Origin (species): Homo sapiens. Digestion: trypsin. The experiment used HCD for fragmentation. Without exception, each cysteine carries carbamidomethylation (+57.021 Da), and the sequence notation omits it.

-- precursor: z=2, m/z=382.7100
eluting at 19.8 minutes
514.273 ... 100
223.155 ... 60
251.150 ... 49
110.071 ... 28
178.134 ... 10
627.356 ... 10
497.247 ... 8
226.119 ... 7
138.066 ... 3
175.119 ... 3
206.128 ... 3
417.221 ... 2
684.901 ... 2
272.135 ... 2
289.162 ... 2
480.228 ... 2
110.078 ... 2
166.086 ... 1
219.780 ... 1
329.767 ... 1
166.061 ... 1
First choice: HLPQNR (0.99)
Mods: none
Elemental formula: C32H53N13O9
Intensity explained: 91%
Precursor neutral mass: 763.405 Da
Stretches of unproven order: none
Fragment matches:
- 110.071: imm. H
- 175.119: y1
- 223.155: a2
- 226.119: int. PQ
- 251.150: b2
- 272.135: y2-NH3
- 289.162: y2
- 417.221: y3
- 497.247: y4-NH3
- 514.273: y4
- 627.356: y5